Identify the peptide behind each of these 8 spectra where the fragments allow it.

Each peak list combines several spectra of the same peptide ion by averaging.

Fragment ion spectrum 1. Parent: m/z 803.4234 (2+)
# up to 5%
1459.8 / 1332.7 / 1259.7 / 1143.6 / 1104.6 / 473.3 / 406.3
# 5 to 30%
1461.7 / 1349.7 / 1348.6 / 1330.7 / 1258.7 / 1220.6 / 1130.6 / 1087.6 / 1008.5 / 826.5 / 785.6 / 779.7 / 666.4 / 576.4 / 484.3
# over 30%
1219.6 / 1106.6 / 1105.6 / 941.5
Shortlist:
1. (+144.10)-LENPDLDMVSGK(+144.10)	very strong
Calculated mass: 1604.8323 Da
Organism: Arabidopsis thaliana
Peak assignments:
| m/z | ion |
|---|---|
| 1105.6 | y9 |
| 1106.6 | y9 13C |
| 941.5 | b7 |
| 1219.6 | y10 |
| 1348.6 | y11 |
| 1220.6 | y10 13C |
| 484.3 | b3-17 |
| 1008.5 | y8 |
| 1349.7 | y11 13C |
| 826.5 | b6 |
| 1087.6 | y9-18 |
| 1330.7 | y11-18 |
| 1258.7 | b10 |
| 1259.7 | b10 13C |
| 473.3 | a3 |
| 1143.6 | a9 |

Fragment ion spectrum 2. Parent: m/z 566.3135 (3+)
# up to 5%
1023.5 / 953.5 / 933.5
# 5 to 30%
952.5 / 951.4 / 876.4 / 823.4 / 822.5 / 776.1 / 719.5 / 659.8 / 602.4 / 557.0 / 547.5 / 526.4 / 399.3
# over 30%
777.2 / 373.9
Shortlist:
1. (+144.10)-TIK(+144.10)DEGFGSLWR	weak
Peak assignments:
| m/z | ion |
|---|---|
| 373.9 | b4^2 |
| 951.4 | y8 |
| 822.5 | y7 |
| 952.5 | y8 13C |
| 823.4 | y7 13C |
| 659.8 | b10-18^2 |
| 933.5 | y8-18 |

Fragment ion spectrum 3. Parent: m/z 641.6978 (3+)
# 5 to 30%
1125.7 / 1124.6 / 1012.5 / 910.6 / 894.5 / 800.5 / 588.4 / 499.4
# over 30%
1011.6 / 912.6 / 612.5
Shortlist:
1. (+144.10)-LVAAIDGQPDPGGPTVK(+144.10)	strong
Calculated mass: 1922.0717 Da
Organism: Arabidopsis thaliana
Peak assignments:
| m/z | ion |
|---|---|
| 912.6 | b8 |
| 1011.6 | y9 |
| 612.5 | b5 |
| 499.4 | b4 |
| 1124.6 | b10 |
| 1012.5 | y9 13C |
| 588.4 | y4 |
| 894.5 | b8-18 |
| 1125.7 | b10 13C |

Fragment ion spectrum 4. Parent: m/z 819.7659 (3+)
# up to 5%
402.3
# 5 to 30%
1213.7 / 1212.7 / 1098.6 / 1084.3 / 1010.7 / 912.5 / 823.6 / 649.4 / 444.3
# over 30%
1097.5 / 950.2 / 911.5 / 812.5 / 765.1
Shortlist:
1. (+144.10)-DAIDTK(+144.10)NQADSVVYQTEK(+144.10)	very strong
Calculated mass: 2456.2760 Da
Peak assignments:
| m/z | ion |
|---|---|
| 765.1 | b12-18^2 |
| 950.2 | y14^2 |
| 911.5 | y6 |
| 812.5 | y5 |
| 1097.5 | y8 |
| 912.5 | y6 13C |
| 1098.6 | y8 13C |
| 649.4 | y4 |
| 1010.7 | y7 |
| 823.6 | b13^2 |
| 1084.3 | b17^2 |
| 444.3 | b3 |
| 1212.7 | y9 |
| 1213.7 | y9 13C |
| 402.3 | y2-18 |

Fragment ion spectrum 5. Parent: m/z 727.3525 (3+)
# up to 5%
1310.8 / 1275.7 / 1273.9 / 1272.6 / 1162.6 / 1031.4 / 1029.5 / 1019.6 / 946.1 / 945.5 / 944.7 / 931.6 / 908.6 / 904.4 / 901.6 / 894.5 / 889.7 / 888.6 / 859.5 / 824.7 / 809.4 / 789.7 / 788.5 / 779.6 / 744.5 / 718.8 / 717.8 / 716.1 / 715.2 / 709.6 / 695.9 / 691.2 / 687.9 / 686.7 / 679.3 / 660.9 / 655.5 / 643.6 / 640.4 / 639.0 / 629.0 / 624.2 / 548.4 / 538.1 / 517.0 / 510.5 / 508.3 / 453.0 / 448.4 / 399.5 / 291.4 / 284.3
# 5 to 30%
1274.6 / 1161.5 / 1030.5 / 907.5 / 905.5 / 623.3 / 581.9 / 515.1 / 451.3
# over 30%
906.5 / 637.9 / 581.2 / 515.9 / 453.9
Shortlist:
1. (+144.10)-AC(+57.02)PTDVLEMIPWDGC(+57.02)K(+144.10)	very strong
Calculated mass: 2179.0356 Da
Organism: Arabidopsis thaliana
Peak assignments:
| m/z | ion |
|---|---|
| 906.5 | y6 |
| 637.9 | b10^2 |
| 581.2 | b9^2 |
| 515.9 | b8^2 |
| 453.9 | y6^2 |
| 1274.6 | b10 |
| 907.5 | y6 13C |
| 1030.5 | b8 |
| 1161.5 | b9 |
| 451.3 | y2 |
| 623.3 | y4 |
| 945.5 | b15^2 |
| 1031.4 | b8 13C |
| 788.5 | b6 |
| 508.3 | y3 |
| 1162.6 | b9 13C |
| 1275.7 | b10 13C |
| 1019.6 | y7 |
| 809.4 | y5 |
| 901.6 | b7 |
| 291.4 | y1 |
| 789.7 | b6 13C |

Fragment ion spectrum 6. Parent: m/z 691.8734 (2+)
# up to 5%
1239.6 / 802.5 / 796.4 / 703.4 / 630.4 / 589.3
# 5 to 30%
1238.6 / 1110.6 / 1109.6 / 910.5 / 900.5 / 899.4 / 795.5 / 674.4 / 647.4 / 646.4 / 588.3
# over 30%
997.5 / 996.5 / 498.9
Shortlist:
1. (+144.10)-ELPPVDDQVAR	very strong
Calculated mass: 1381.7323 Da
Organism: Arabidopsis thaliana
Peak assignments:
| m/z | ion |
|---|---|
| 996.5 | y9 |
| 997.5 | y9 13C |
| 498.9 | y9^2 |
| 588.3 | y5 |
| 899.4 | y8 |
| 1109.6 | y10 |
| 795.5 | b6 |
| 900.5 | y8 13C |
| 910.5 | b7 |
| 1110.6 | y10 13C |
| 796.4 | b6 13C |
| 703.4 | y6 |
| 589.3 | y5 13C |
| 802.5 | y7 |

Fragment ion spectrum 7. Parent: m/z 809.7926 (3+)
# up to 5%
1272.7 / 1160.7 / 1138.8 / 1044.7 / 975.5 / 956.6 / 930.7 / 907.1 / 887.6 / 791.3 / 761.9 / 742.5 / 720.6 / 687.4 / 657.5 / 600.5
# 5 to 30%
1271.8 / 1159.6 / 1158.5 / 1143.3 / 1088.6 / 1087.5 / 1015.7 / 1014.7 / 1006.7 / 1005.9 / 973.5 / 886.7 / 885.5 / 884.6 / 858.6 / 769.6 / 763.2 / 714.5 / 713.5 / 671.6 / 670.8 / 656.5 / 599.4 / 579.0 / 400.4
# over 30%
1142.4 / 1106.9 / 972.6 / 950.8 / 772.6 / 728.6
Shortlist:
1. (+144.10)-AALQAGIDK(+144.10)LADC(+57.02)VGLTLGPR	very strong
Calculated mass: 2426.3559 Da
Organism: Arabidopsis thaliana
Peak assignments:
| m/z | ion |
|---|---|
| 728.6 | b12^2 |
| 772.6 | y13^2 |
| 972.6 | y9 |
| 950.8 | y17^2 |
| 1106.9 | y20^2 |
| 973.5 | y9 13C |
| 579.0 | b9^2 |
| 713.5 | y7 |
| 1158.5 | y11 |
| 884.6 | b8 |
| 886.7 | b15^2 or y15^2 |
| 599.4 | b5 |
| 1087.5 | y10 |
| 1014.7 | y18^2 |
| 1005.9 | y18-18^2 or y18-17^2 |
| 670.8 | b11^2 or y18-18^3 |
| 656.5 | y6 or b6 |
| 400.4 | b3 |
| 1159.6 | y11 13C |
| 1088.6 | y10 13C |
| 714.5 | y7 13C |
| 885.5 | b8 13C |
| 769.6 | b7 |
| 1271.8 | y12 |
| 600.5 | b5 13C |
| 1272.7 | y12 13C |
| 1138.8 | b9-18 |

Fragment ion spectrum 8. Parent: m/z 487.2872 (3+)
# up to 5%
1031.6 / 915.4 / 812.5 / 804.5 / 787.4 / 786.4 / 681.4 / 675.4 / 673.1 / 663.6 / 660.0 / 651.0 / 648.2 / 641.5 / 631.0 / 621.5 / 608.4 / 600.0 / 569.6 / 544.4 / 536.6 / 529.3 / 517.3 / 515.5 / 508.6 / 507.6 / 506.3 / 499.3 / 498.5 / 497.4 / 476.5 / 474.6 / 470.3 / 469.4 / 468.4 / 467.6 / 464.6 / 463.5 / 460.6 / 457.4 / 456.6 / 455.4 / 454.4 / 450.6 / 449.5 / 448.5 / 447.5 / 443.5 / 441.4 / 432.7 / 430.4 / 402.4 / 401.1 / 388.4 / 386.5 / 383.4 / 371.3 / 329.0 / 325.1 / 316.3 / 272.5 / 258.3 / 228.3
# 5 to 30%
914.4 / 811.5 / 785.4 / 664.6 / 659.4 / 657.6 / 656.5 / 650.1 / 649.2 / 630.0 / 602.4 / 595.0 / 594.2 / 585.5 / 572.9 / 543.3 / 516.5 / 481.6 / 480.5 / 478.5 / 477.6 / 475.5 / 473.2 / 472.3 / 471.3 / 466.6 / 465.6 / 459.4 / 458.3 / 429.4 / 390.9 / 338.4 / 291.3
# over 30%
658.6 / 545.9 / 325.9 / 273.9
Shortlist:
1. (+144.10)-GNINIEEVRK(+144.10)	very strong
Calculated mass: 1458.8398 Da
Organism: Arabidopsis thaliana
Peak assignments:
| m/z | ion |
|---|---|
| 273.9 | y3^2 |
| 516.5 | y7^2 |
| 338.4 | y4^2 |
| 630.0 | y9^2 |
| 481.6 | precursor-18^3 |
| 543.3 | b4 |
| 291.3 | y1 |
| 459.4 | y6^2 |
| 572.9 | y8^2 |
| 657.6 | y4-18 |
| 585.5 | b9^2 |
| 656.5 | b5 |
| 914.4 | b7 |
| 785.4 | b6 |
| 429.4 | b3 or y2-18 |
| 544.4 | b4 13C |
| 316.3 | b2 |
| 915.4 | b7 13C |
| 786.4 | b6 13C |
| 804.5 | y5 |
| 447.5 | y2 |
| 675.4 | y4 |
| 1031.6 | y7 |

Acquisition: The specimen is from Arabidopsis thaliana. Fragmentation by CID. Fragment m/z values are accurate only to about 0.5.